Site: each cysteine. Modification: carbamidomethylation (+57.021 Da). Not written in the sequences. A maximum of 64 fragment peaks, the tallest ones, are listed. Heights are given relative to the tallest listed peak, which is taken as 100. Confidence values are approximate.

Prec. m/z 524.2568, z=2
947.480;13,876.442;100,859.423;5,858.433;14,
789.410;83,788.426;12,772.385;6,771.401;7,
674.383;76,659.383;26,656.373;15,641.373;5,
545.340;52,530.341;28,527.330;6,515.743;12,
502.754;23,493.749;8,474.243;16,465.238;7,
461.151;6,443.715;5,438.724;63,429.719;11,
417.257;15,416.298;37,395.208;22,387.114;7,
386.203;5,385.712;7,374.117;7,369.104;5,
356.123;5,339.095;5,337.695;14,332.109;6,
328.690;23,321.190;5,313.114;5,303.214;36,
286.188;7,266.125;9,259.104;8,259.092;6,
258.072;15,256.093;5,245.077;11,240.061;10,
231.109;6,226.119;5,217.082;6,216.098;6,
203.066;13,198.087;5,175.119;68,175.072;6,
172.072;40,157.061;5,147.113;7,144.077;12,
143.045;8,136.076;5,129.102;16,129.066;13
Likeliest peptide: [+43.0058]-GASDEEIKR [0.99]
Modifications: carbamylation on the N-terminus | Monoisotopic mass: 1046.4993 Da | Precursor mass error: -0.2 ppm | Share of listed intensity explained: 76% | Order not fixed by the main ion series: none
Marked peaks:
* 144.077 = a2
* 172.072 = b2
* 175.072 = SD-CO internal
* 175.119 = y1
* 203.066 = SD internal
* 217.082 = DE-CO internal
* 231.109 = a3
* 245.077 = DE internal
* 259.092 = EE internal
* 259.104 = b3
* 286.188 = y2-NH3
* 303.214 = y2
* 328.690 = y5-H2O 2+
* 332.109 = SDE internal
* 337.695 = y5 2+
* 356.123 = b4-H2O
* 374.117 = DEE internal
* 386.203 = y6-H2O 2+
* 395.208 = y6 2+
* 416.298 = y3
* 429.719 = y7-H2O 2+
* 438.724 = y7 2+
* 461.151 = SDEE internal
* 465.238 = y8-H2O 2+
* 474.243 = y8 2+
* 515.743 = prec-NH3 2+
* 527.330 = y4-H2O
* 545.340 = y4
* 656.373 = y5-H2O
* 674.383 = y5
* 771.401 = y6-H2O
* 772.385 = y6-NH3
* 789.410 = y6
* 858.433 = y7-H2O
* 859.423 = y7-NH3
* 876.442 = y7
* 947.480 = y8

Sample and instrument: The sample derives from Homo sapiens. Sample conditions: clinical group: histologically normal; time: adult; material: CD4+ T cells; extract: basic reversed-phase peptide fractionation; method: basic reversed-phase fractionation, LTQ Orbitrap Elite; fraction: 15. The peptides result from digestion with trypsin. Dissociation method: HCD.